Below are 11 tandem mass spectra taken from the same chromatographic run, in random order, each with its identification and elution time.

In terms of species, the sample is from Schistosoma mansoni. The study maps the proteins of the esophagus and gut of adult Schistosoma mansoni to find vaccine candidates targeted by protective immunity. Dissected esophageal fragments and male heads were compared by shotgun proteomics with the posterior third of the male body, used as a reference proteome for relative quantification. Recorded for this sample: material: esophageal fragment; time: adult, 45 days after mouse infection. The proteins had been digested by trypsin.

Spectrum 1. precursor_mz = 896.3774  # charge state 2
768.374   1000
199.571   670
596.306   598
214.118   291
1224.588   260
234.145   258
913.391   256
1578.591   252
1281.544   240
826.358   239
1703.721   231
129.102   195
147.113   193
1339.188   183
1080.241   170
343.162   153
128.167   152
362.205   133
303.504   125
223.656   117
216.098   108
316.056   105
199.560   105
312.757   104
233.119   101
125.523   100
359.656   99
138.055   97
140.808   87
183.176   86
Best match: VNEFNQM(ox)SDDSFQSK
Conf.: confident
Fragment matches: 596.306 is y5, 214.118 is b2, 234.145 is y2, 913.391 is y8, 826.358 is y7, 129.102 is y1-H2O, 147.113 is y1, 343.162 is b3, 362.205 is y3
Recorded at 34.8 min

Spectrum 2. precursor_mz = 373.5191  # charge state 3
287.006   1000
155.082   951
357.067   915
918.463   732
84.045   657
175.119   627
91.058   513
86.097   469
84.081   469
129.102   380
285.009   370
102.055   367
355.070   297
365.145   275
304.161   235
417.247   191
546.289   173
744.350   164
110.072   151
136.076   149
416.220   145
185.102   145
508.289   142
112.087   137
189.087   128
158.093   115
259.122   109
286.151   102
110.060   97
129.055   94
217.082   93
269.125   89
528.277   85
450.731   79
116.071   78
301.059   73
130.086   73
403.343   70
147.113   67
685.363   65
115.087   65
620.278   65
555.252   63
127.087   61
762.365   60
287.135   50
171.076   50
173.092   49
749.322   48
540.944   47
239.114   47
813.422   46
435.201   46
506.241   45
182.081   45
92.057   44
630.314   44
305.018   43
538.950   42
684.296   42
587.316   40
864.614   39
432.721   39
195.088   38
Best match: EASERELER
Conf.: confident
Fragment matches: 918.463 is y7, 84.045 is immonium E-H2O, 175.119 is y1, 86.097 is immonium L/I, 102.055 is a1, 304.161 is y2, 417.247 is y3, 546.289 is y4, 416.220 is y6²⁺, 112.087 is immonium R-NH3, 158.093 is y1-NH3, 286.151 is y2-H2O, 528.277 is y4-H2O, 450.731 is y7-H2O²⁺, 685.363 is y5-NH3, 555.252 is b5-H2O, 287.135 is b5²⁺, 173.092 is a2, 813.422 is y6-H2O, 684.296 is b6-H2O
Probable co-eluting peptide: LEKENAMER/3 at m/z 373.85, with 435.201 is y3, 506.241 is y4, 620.278 is y5, 749.322 is y6
Recorded at 17.7 min

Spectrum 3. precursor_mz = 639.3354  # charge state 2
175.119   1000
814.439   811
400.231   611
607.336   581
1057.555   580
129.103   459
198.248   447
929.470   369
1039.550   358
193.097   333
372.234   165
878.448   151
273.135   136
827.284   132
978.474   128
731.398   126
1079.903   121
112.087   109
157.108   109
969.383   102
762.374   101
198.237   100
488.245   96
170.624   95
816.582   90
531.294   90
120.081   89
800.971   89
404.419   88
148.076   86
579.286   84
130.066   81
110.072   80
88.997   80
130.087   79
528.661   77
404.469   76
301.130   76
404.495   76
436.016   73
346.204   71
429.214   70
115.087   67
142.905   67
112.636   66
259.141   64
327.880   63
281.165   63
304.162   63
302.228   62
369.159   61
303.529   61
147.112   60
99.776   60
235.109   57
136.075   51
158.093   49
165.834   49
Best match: RKDM(ox)LSNLER
Conf.: confident
Fragment matches: 175.119 is y1, 814.439 is y7-CH4SO, 400.231 is b3, 607.336 is parent-CH4SO²⁺, 929.470 is y8-CH4SO, 1039.550 is b9-CH4SO, 372.234 is a3, 878.448 is y7, 731.398 is y6, 112.087 is immonium R-NH3, 157.108 is y1-H2O, 531.294 is y4, 304.162 is y2, 158.093 is y1-NH3
Recorded at 23.3 min

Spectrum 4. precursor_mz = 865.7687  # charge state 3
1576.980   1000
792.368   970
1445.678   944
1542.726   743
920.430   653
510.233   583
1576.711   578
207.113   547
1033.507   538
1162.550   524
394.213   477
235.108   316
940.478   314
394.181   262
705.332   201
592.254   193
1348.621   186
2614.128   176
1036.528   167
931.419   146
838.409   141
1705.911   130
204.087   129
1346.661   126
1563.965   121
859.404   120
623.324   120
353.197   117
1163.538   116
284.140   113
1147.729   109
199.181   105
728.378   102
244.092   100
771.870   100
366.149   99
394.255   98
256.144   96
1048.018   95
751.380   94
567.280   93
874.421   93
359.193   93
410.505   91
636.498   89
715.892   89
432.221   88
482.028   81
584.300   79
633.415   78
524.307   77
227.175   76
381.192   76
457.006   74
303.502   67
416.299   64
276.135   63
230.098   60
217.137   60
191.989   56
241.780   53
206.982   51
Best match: LIANEGVDQIPPWELQSLC(cam)QER
Conf.: confident
Fragment matches: 792.368 is y6, 1445.678 is y11, 1542.726 is y12, 920.430 is y7, 510.233 is int PPWE, 1033.507 is y8, 1162.550 is y9, 940.478 is b9, 705.332 is y5, 592.254 is y4, 1348.621 is y10, 1036.528 is b10-NH3, 284.140 is int PW, 199.181 is a2, 244.092 is int NE, 771.870 is y12²⁺, 256.144 is int PW-CO, 751.380 is int PPWELQ, 432.221 is y3, 227.175 is b2, 381.192 is int PPW
Recorded at 65.1 min

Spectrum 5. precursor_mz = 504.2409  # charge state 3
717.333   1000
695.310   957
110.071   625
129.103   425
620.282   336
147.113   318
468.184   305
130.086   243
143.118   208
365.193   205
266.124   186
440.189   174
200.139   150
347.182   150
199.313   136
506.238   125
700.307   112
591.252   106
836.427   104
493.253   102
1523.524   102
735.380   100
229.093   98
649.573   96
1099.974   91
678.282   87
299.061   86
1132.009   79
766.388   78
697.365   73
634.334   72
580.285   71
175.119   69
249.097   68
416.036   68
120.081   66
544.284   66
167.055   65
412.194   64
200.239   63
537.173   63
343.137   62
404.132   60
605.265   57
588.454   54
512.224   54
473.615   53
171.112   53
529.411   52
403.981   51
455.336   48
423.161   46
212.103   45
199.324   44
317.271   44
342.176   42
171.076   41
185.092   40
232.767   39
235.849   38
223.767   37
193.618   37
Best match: NIHQSDVPNNNMK
Conf.: confident
Fragment matches: 717.333 is y6, 695.310 is b6, 110.071 is immonium H, 129.103 is y1-H2O, 620.282 is y5, 147.113 is y1, 468.184 is int HQSD, 130.086 is y1-NH3, 365.193 is b3, 266.124 is int HQ, 440.189 is int PNNN, 200.139 is a2, 347.182 is b3-H2O, 506.238 is y4, 700.307 is y6-NH3, 493.253 is b4, 229.093 is int NN, 678.282 is b6-NH3, 580.285 is b5, 343.137 is int NNN, 212.103 is int PN
Recorded at 21.0 min

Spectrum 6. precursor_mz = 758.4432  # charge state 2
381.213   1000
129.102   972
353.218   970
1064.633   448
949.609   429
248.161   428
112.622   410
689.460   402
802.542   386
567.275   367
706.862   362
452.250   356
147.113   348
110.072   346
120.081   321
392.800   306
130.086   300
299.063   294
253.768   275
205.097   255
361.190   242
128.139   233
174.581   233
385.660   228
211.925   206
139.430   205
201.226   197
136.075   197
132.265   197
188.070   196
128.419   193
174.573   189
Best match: (pyro)-QVGLADFLSKLITK
Conf.: confident
Fragment matches: 381.213 is b4, 129.102 is y1-H2O, 353.218 is a4, 1064.633 is y9, 949.609 is y8, 248.161 is y2, 689.460 is y6, 802.542 is y7, 567.275 is b6, 452.250 is b5, 147.113 is y1, 120.081 is immonium F, 130.086 is y1-NH3
Recorded at 90.1 min

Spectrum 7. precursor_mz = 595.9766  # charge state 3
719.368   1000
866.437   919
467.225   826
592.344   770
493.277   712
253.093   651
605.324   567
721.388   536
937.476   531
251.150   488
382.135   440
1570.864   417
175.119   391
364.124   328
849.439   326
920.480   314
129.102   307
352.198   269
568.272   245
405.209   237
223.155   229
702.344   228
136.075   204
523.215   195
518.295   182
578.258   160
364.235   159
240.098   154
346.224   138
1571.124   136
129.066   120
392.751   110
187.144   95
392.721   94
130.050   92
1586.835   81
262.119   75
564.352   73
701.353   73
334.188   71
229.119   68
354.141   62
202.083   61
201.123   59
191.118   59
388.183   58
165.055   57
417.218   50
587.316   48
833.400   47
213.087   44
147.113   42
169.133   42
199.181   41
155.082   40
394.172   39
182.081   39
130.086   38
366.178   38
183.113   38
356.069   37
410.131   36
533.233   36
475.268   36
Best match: HLLEVEQAFNSLTER
Conf.: confident
Fragment matches: 719.368 is y6, 866.437 is y7, 592.344 is b5, 493.277 is b4, 605.324 is y5, 721.388 is b6, 937.476 is y8, 251.150 is b2, 175.119 is y1, 849.439 is b7, 920.480 is b8, 405.209 is y3, 223.155 is a2, 702.344 is y6-NH3, 518.295 is y4, 364.235 is b3, 346.224 is b3-H2O, 262.119 is int FN, 564.352 is a5, 701.353 is y6-H2O, 229.119 is int EV, 202.083 is int NS, 201.123 is int SL, 388.183 is y3-NH3, 587.316 is y5-H2O, 183.113 is int SL-H2O, 475.268 is b4-H2O
Recorded at 62.3 min

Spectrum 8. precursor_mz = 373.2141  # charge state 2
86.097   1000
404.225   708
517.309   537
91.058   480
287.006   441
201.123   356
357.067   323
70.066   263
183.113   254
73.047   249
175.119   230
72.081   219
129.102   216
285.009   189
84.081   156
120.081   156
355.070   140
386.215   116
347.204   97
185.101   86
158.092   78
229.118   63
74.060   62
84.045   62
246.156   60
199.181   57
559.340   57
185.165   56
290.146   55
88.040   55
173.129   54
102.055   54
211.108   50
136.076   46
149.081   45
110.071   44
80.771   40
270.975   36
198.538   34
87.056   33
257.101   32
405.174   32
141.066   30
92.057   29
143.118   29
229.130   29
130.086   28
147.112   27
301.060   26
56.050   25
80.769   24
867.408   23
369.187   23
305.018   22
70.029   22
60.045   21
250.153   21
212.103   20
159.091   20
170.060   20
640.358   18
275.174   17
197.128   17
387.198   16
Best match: EVLGTAR
Conf.: confident
Fragment matches: 86.097 is immonium L/I, 404.225 is y4, 517.309 is y5, 201.123 is a2, 175.119 is y1, 72.081 is immonium V, 386.215 is y4-H2O, 347.204 is y3, 158.092 is y1-NH3, 229.118 is b2, 74.060 is immonium T, 84.045 is immonium E-H2O, 246.156 is y2, 102.055 is a1, 211.108 is b2-H2O, 229.130 is y2-NH3, 250.153 is y5-H2O²⁺, 387.198 is y4-NH3
Recorded at 21.8 min

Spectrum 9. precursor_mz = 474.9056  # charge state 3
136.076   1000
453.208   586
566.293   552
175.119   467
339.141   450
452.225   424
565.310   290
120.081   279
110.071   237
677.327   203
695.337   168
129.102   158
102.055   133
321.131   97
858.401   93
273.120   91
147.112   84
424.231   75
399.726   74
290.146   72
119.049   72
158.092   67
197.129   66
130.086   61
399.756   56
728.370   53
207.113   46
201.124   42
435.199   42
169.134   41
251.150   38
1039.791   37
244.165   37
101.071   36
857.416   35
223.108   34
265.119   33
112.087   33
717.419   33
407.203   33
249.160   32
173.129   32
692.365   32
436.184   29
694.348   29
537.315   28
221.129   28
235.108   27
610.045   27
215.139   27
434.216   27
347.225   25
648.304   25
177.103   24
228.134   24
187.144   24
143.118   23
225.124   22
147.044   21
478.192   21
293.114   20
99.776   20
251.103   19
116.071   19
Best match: SNHLIYEIYDR
Conf.: confident
Fragment matches: 136.076 is immonium Y, 453.208 is y3, 566.293 is y4, 175.119 is y1, 339.141 is b3, 452.225 is b4, 565.310 is b5, 110.071 is immonium H, 677.327 is y5-H2O, 695.337 is y5, 102.055 is immonium E, 321.131 is b3-H2O, 858.401 is y6, 273.120 is y2-NH3, 424.231 is a4, 290.146 is y2, 158.092 is y1-NH3, 728.370 is b6, 435.199 is b4-NH3, 251.150 is int HL, 857.416 is b7, 265.119 is int YE-CO, 112.087 is immonium R-NH3, 436.184 is y3-NH3, 537.315 is a5, 434.216 is b4-H2O, 293.114 is int YE
Recorded at 45.5 min

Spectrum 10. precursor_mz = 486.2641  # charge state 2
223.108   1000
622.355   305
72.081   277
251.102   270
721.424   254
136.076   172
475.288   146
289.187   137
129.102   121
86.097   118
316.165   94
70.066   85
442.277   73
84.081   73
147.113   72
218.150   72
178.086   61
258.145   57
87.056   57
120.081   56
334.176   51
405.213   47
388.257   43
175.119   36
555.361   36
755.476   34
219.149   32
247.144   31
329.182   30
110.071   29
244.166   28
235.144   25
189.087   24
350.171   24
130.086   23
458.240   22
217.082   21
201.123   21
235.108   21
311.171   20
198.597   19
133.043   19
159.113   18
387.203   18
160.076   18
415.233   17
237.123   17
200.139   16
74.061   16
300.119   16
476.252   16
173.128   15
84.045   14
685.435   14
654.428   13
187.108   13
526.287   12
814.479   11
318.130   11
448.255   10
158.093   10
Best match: SYVFSVAAK
Conf.: confident
Fragment matches: 223.108 is a2, 622.355 is y6, 72.081 is immonium V, 251.102 is b2, 721.424 is y7, 136.076 is immonium Y, 475.288 is y5, 289.187 is y3, 129.102 is y1-H2O, 316.165 is int VFS-H2O, 84.081 is immonium K-NH3, 147.113 is y1, 218.150 is y2, 258.145 is int SVA, 120.081 is immonium F, 334.176 is int VFS, 405.213 is int FSVA, 388.257 is y4, 219.149 is int VF-CO, 247.144 is int VF, 329.182 is int SVAA, 350.171 is b3, 130.086 is y1-NH3, 201.123 is y2-NH3, 235.108 is int FS, 159.113 is int SV-CO, 200.139 is y2-H2O, 187.108 is int SV
Recorded at 41.4 min

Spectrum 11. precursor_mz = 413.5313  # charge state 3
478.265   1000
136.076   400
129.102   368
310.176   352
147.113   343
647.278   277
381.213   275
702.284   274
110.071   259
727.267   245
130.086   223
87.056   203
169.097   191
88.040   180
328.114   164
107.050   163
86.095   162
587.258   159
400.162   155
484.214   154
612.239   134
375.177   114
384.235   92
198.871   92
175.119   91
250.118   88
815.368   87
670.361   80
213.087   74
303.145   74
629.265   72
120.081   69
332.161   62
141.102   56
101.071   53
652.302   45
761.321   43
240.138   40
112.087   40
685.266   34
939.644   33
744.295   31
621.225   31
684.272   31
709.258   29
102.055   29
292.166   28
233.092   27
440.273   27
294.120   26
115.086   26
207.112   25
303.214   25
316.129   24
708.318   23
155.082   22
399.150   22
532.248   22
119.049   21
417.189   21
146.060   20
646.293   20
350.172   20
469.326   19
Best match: NYRPDDPAYK
Conf.: confident
Fragment matches: 478.265 is y4, 136.076 is immonium Y, 129.102 is y1-H2O, 310.176 is y2, 147.113 is y1, 381.213 is y3, 130.086 is y1-NH3, 87.056 is a1, 169.097 is int PA, 88.040 is immonium D, 328.114 is int PDD, 484.214 is int RPDD, 250.118 is a2, 213.087 is int PD, 629.265 is b5-NH3, 332.161 is int PAY, 141.102 is int PA-CO, 761.321 is b6, 112.087 is immonium R-NH3, 744.295 is b6-NH3, 292.166 is y2-H2O, 708.318 is y6, 399.150 is int DDPA, 532.248 is int YRPD, 417.189 is b3-NH3, 646.293 is b5
Recorded at 23.2 min